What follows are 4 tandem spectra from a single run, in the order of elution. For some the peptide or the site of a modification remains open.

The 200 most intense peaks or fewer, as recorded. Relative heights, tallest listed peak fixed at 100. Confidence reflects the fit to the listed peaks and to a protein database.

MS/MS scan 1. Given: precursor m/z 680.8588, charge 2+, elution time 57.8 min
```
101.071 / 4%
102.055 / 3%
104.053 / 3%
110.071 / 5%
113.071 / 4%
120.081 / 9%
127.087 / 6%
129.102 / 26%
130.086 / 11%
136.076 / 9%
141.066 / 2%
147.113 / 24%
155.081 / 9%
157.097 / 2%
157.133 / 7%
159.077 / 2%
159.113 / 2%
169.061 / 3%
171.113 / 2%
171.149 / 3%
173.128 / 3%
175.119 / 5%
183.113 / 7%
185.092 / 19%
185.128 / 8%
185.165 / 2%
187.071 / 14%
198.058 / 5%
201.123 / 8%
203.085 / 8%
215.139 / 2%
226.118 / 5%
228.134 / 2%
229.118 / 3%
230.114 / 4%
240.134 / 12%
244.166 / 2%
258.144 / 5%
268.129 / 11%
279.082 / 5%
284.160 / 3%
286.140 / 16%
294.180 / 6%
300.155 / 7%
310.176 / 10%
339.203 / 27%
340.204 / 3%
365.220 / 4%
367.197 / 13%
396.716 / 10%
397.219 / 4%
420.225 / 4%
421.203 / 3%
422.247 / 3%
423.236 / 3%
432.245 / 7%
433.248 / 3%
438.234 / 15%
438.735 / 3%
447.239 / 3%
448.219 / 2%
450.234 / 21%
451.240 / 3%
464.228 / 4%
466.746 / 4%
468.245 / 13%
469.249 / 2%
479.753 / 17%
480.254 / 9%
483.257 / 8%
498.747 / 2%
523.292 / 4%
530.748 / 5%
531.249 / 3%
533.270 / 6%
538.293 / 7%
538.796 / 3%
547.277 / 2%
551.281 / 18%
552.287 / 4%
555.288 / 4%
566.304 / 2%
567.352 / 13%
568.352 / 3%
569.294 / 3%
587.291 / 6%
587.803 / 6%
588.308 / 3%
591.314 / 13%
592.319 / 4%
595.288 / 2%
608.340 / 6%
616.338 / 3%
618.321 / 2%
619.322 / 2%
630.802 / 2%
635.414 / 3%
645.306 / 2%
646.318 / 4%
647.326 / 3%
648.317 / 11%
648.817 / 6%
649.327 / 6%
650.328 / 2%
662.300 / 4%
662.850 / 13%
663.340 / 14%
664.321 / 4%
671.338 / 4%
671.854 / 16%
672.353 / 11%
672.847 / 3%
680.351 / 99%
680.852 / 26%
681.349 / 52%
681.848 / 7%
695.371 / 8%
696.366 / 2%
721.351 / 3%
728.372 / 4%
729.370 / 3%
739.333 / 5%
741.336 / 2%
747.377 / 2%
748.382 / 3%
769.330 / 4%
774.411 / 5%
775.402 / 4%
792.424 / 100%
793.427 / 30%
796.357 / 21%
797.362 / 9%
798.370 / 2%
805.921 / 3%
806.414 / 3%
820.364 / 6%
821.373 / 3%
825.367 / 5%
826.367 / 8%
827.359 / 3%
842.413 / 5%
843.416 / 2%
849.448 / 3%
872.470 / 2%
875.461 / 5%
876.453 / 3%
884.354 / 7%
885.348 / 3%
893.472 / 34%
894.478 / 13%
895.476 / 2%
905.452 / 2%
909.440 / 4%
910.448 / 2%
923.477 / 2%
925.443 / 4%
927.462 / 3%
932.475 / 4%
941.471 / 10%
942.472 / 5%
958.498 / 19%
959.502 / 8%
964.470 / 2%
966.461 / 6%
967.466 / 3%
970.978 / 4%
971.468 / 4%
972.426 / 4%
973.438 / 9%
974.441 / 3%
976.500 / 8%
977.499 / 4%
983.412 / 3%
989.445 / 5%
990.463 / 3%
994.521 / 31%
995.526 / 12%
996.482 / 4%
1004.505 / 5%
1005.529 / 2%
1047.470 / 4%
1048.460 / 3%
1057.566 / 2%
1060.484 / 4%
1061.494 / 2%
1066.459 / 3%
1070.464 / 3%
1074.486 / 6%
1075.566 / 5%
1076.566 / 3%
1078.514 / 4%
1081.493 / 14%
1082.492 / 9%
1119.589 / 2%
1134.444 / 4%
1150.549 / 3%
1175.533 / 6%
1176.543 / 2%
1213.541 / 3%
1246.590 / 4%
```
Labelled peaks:
y(1)	147.113
y(2)	310.176
y(3)	438.234
y(5)	608.340
y(6)	695.371
y(7)	792.424
y(7)²⁺	396.716
y(8)	893.472
y(8)²⁺	447.239
y(9)	976.500
y(10)²⁺	538.293
y(12)²⁺	616.338
b(2)	187.071
b(3)	286.140
b(5)	468.245
b(6)	569.294
b(10)	923.477
y(1)-H2O	129.102
y(1)-NH3	130.086
y(3)-H2O	420.225
y(3)-NH3	421.203
y(5)-NH3	591.314
y(7)-H2O	774.411
y(7)-NH3	775.402
y(8)-H2O	875.461
y(9)-H2O	958.498
y(9)-H2O²⁺	479.753
y(10)-H2O	1057.566
b(2)-H2O	169.061
b(3)-H2O	268.129
b(4)-H2O	367.197
b(5)-H2O	450.234
b(6)-H2O	551.281
a(1)	102.055
a(2)	159.077
a(3)	258.144
parent-H2O²⁺	671.854
internal-GV	157.097
internal-GL	171.113
internal-VT(-h2o)	183.113
internal-T(-h2o)T	185.092
internal-VT(-h2o)T	284.160
internal-GVVT(-h2o)	339.203
internal-PSGLQ	483.257
internal-PSGLQY	646.318
immonium Q	101.071
immonium Y	136.076
internal-GVVT(-h2o) M+1	340.204
y(7)²⁺ M+1	397.219
b(5)-H2O M+1	451.240
b(5) M+1	469.249
y(9)-H2O²⁺ M+1	480.254
y(10)²⁺ M+1	538.796
b(6)-H2O M+1	552.287
y(5)-NH3 M+1	592.319
internal-PSGLQY M+1	647.326
parent-H2O²⁺ M+1	672.353
y(7) M+1	793.427
y(8) M+1	894.478
y(8) M+2	895.476
y(9)-H2O M+1	959.502
y(9) M+1	977.499
Proposed peptide: EGVVT(-h2o)TPSGLQYK
Estimated confidence: 80%

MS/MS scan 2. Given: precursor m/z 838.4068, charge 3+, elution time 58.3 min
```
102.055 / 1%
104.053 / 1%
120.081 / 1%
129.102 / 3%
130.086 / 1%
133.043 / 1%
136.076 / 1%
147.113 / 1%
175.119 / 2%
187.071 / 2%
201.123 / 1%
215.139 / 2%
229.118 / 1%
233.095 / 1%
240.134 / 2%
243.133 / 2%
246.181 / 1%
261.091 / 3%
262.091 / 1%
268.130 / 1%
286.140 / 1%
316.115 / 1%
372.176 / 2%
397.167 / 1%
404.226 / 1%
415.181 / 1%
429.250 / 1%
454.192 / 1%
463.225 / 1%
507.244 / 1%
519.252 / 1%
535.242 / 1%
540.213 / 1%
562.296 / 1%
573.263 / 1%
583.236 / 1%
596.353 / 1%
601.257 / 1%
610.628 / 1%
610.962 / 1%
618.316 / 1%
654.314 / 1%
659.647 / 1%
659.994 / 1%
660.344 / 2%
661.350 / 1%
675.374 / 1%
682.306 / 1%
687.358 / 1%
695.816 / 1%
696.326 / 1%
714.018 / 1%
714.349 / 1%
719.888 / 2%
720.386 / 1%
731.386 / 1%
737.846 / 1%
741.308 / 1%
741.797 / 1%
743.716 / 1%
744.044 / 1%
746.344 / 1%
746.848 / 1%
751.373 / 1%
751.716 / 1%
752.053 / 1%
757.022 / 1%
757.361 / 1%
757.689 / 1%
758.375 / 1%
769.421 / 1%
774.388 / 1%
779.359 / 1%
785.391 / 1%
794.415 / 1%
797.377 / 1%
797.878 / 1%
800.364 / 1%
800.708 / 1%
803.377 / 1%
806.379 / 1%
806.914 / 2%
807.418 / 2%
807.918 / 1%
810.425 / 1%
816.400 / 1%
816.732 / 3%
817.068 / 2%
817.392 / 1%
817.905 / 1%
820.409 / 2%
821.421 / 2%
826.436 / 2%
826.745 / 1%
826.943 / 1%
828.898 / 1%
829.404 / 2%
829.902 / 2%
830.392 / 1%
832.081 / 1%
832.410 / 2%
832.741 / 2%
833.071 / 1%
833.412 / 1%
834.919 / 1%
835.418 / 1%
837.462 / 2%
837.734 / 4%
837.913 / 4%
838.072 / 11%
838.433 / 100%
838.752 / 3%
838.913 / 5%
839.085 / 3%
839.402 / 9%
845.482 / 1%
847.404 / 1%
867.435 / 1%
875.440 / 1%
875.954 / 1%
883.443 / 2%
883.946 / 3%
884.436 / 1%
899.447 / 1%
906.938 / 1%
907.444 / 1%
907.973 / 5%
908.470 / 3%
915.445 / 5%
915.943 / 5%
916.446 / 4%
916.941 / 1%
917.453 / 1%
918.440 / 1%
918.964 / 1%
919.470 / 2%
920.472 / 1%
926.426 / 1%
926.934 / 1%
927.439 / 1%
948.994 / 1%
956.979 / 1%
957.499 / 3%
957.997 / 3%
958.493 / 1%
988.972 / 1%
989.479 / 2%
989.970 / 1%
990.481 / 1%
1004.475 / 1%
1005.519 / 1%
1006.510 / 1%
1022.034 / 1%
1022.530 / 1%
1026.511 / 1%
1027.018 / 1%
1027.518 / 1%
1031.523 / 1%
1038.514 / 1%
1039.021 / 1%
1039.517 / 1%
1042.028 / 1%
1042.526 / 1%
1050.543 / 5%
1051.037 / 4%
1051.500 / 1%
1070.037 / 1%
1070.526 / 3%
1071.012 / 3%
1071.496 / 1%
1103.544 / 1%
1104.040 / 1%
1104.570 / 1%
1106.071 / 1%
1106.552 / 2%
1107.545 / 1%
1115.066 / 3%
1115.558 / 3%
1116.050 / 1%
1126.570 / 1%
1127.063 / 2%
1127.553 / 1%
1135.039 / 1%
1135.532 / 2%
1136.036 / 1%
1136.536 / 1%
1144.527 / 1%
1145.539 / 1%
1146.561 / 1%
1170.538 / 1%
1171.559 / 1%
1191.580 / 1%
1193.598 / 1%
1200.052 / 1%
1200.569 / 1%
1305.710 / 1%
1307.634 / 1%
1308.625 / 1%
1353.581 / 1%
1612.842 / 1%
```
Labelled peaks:
y(1)	175.119
y(4)	404.226
y(5)	519.252
y(6)	618.316
y(9)	919.470
y(15)	1612.842
y(15)²⁺	806.914
y(16)²⁺	875.440
y(17)²⁺	918.964
y(19)²⁺	1026.511
y(20)²⁺	1070.037
y(21)²⁺	1126.570
b(2)	261.091
b(10)	1144.527
b(14)²⁺	797.377
b(12)-H2O²⁺	695.816
b(18)-NH3²⁺	988.972
a(2)	233.095
parent-H2O³⁺	832.081
parent-NH3³⁺	832.410
parent³⁺	838.072
immonium E	102.055
immonium M	104.053
immonium F	120.081
immonium Y	136.076
b(14)²⁺ M+1	797.878
y(15)²⁺ M+1	807.418
y(15)²⁺ M+2	807.918
parent-NH3³⁺ M+1	832.741
parent-NH3³⁺ M+2	833.071
parent-NH3³⁺ M+3	833.412
y(9) M+1	920.472
b(18)-NH3²⁺ M+1	989.479
y(19)²⁺ M+1	1027.018
y(19)²⁺ M+2	1027.518
y(21)²⁺ M+1	1127.063
b(10) M+1	1145.539
Proposed peptide: MEISNTSHPFYTGKSTLVDTAGR picked at isotope +1
Estimated confidence: 80%

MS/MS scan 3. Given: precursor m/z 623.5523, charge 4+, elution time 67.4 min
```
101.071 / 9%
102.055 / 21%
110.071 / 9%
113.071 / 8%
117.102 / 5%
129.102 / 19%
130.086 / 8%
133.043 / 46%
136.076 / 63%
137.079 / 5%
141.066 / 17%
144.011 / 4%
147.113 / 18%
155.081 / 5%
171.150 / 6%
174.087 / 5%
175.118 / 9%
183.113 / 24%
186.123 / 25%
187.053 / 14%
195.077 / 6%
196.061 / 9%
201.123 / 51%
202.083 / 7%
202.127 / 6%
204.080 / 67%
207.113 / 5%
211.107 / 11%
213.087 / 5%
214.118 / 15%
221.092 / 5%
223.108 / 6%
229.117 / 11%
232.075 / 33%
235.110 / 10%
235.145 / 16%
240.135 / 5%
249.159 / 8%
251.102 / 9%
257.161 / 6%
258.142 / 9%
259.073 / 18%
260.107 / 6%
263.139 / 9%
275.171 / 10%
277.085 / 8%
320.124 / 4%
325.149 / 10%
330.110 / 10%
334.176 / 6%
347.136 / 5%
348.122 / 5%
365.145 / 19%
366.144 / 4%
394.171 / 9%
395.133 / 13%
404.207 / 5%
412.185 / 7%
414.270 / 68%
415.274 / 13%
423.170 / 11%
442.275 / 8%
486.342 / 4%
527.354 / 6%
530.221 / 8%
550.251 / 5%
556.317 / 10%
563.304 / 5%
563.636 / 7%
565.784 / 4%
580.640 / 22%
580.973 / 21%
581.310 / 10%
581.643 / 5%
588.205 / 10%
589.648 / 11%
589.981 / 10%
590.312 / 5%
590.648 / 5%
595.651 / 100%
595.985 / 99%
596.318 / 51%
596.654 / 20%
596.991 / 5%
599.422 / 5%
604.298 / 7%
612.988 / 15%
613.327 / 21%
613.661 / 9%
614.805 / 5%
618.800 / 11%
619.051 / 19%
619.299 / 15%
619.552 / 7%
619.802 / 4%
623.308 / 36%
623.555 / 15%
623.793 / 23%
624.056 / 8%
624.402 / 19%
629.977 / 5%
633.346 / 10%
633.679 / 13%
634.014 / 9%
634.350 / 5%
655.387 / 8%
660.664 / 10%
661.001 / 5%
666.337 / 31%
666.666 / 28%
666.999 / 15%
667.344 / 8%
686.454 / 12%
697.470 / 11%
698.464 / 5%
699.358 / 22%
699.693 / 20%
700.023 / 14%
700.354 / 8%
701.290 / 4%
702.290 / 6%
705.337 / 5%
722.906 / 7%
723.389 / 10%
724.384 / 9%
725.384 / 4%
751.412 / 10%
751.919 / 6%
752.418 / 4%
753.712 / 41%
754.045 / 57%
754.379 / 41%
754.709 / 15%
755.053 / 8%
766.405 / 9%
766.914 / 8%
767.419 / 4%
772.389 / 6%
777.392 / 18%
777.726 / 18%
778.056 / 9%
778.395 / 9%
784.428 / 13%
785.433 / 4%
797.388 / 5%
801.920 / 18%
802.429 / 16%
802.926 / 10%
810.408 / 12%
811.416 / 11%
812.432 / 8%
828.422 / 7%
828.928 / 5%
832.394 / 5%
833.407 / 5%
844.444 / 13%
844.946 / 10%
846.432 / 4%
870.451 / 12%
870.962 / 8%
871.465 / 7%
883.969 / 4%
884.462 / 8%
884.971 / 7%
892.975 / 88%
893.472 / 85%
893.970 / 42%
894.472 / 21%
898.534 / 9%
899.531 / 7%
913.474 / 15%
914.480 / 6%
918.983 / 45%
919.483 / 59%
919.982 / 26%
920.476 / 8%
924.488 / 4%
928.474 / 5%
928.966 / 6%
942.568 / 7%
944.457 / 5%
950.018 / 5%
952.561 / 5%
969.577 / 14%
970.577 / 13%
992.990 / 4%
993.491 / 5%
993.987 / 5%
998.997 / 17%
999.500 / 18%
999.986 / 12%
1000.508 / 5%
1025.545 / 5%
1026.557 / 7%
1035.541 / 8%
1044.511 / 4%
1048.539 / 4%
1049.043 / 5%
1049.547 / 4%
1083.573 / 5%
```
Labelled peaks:
y(1)	147.113
y(2)	275.171
y(5)	604.298
y(7)	832.394
y(13)²⁺	766.405
y(14)²⁺	801.920
y(15)²⁺	870.451
y(15)³⁺	580.640
y(16)²⁺	918.983
y(16)³⁺	612.988
y(17)²⁺	998.997
y(17)³⁺	666.337
y(18)²⁺	1048.539
y(18)³⁺	699.358
y(19)³⁺	753.712
y(20)³⁺	777.392
b(2)	232.075
b(3)	395.133
y(1)-H2O	129.102
y(1)-NH3	130.086
y(2)-H2O	257.161
y(2)-NH3	258.142
y(6)-NH3	702.290
a(1)	133.043
a(2)	204.080
parent-H2O⁴⁺	618.800
parent-NH3⁴⁺	619.051
internal-AYV	334.176
internal-YVC(cam)	423.170
immonium Q	101.071
immonium E	102.055
immonium H	110.071
immonium Y	136.076
immonium Y M+1	137.079
y(15)³⁺ M+1	580.973
y(15)³⁺ M+2	581.310
y(15)³⁺ M+3	581.643
y(16)³⁺ M+1	613.327
y(16)³⁺ M+2	613.661
parent-NH3⁴⁺ M+1	619.299
parent-NH3⁴⁺ M+2	619.552
parent-NH3⁴⁺ M+3	619.802
y(18)³⁺ M+1	699.693
y(18)³⁺ M+2	700.023
y(18)³⁺ M+3	700.354
y(19)³⁺ M+1	754.045
y(19)³⁺ M+2	754.379
y(19)³⁺ M+3	754.709
y(20)³⁺ M+1	777.726
y(20)³⁺ M+2	778.056
y(20)³⁺ M+3	778.395
y(14)²⁺ M+1	802.429
y(14)²⁺ M+2	802.926
y(16)²⁺ M+1	919.483
y(16)²⁺ M+2	919.982
y(16)²⁺ M+3	920.476
y(17)²⁺ M+1	999.500
y(18)²⁺ M+1	1049.043
y(18)²⁺ M+2	1049.547
Proposed peptide: C(cam)AYVC(cam)PHASIRPFVLDAEEQK picked at isotope +1
Estimated confidence: 99%
Modifications: carbamidomethylation on C1 and carbamidomethylation on C5 | Order not fixed by the main ion series: S9-V14, L15-D16, A17-E19

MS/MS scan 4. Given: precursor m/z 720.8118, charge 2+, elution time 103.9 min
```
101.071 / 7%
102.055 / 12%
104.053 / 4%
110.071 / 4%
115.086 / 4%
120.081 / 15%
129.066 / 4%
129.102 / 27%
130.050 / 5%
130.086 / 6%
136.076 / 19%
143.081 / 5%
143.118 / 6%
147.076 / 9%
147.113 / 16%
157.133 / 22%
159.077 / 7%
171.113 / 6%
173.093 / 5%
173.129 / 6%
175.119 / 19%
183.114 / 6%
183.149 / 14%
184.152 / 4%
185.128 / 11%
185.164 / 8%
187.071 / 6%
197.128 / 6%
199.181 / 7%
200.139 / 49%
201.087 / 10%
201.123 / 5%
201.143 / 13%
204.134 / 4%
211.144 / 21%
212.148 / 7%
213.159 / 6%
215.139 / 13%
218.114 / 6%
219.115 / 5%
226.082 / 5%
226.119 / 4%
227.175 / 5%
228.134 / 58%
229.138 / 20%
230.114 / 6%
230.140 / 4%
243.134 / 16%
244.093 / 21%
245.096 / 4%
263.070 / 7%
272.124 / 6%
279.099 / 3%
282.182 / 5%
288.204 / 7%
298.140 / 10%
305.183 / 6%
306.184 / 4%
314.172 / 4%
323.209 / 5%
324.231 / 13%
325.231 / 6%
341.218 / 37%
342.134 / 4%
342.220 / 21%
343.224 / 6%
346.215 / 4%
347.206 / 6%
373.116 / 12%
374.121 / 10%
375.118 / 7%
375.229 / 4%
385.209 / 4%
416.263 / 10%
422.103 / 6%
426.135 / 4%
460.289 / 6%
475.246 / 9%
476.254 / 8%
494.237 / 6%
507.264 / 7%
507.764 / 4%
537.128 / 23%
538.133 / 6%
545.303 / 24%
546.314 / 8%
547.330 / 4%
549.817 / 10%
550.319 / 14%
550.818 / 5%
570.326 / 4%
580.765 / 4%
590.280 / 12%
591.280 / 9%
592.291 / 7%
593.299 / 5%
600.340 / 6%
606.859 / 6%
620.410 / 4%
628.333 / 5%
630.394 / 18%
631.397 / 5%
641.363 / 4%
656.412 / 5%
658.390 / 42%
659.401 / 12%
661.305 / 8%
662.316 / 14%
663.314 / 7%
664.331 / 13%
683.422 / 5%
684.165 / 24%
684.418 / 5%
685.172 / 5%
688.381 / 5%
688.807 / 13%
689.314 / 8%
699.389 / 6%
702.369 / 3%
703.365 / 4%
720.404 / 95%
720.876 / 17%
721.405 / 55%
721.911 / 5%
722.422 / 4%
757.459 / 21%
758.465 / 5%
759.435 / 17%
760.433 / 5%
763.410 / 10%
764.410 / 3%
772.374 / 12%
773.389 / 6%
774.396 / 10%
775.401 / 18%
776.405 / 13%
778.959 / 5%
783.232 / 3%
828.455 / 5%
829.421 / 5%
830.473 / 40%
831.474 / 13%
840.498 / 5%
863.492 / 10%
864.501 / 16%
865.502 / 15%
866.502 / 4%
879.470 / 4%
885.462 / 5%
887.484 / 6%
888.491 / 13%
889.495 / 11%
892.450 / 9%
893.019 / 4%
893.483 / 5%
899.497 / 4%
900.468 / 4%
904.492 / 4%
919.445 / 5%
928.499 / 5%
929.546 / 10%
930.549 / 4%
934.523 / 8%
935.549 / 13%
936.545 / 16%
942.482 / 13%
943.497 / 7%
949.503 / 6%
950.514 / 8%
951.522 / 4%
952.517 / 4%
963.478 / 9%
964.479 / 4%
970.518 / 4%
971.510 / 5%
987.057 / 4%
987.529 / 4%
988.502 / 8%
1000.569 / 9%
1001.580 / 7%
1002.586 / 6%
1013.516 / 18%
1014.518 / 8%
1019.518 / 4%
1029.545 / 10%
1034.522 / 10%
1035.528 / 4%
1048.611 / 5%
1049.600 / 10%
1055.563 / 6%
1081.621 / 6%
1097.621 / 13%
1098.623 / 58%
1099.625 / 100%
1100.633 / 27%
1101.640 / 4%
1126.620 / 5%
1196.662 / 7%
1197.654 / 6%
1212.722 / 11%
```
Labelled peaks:
y(1)	175.119
y(2)	288.204
y(3)	416.263
y(4)	545.303
y(5)	658.390
y(6)	757.459
y(7)	904.492
y(8)	1019.518
b(3)	422.103
b(4)	537.128
b(5)	684.165
b(6)	783.232
y(5)-NH3	641.363
y(7)-CH4SO	840.498
immonium Q	101.071
immonium E	102.055
immonium M	104.053
immonium Y	136.076
b(4) M+1	538.133
b(5) M+1	685.172
y(6) M+1	758.465
Proposed peptide: C(pyrocam)DYDM(ox)VLEQLR
Estimated confidence: 40%

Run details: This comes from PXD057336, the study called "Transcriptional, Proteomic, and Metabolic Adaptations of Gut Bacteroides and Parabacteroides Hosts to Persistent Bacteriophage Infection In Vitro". The peptides result from digestion with trypsin. Instrument = Orbitrap Exploris 480; fragmentation = HCD.